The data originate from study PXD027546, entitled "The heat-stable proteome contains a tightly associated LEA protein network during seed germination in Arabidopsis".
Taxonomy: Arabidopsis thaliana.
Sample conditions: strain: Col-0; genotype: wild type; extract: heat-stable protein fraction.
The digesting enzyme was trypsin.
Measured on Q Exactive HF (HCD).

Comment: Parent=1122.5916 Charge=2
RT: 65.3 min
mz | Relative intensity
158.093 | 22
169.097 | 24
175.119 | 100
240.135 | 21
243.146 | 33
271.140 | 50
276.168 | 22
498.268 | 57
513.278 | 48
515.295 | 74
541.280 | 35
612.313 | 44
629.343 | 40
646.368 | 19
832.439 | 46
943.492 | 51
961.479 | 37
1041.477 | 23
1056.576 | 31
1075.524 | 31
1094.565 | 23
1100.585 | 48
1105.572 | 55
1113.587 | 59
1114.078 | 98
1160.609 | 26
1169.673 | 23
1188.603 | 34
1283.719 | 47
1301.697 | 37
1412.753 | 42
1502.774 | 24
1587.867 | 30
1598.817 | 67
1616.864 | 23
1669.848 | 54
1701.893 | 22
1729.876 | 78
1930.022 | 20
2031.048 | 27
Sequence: (cam)-RTFLAGEENLLSNLNPAATR
Est. probability: 90%
PTMs: carbamidomethylation on the N-terminus
Formula: C96H158N30O32
Calculated monoisotopic mass: 2243.1658 Da
Error: +1.2 ppm
Share of listed intensity explained: 78%
Bonds covered: 14 of 19
Order not fixed by the main ion series: F3-L4, G6-E7, S12-N13, P16-A18
Ion assignments: 158.09: y1-NH3, 169.10: internal-PA, 175.12: y1, 240.14: internal-PAA, 276.17: y2, 498.27: y5-NH3, 515.30: y5, 612.31: y6-NH3, 629.34: y6, 646.37: b5, 832.44: b7, 943.49: y9, 961.48: b8, 1056.58: y10, 1075.52: b9, 1113.59: precursor-H2O 2+, 1114.08: precursor-NH3 2+, 1160.61: a10, 1169.67: y11, 1188.60: b10, 1283.72: y12, 1301.70: b11, 1412.75: y13, 1502.77: b13, 1598.82: y15, 1669.85: y16, 1701.89: a15, 1729.88: b15, 1930.02: y18, 2031.05: y19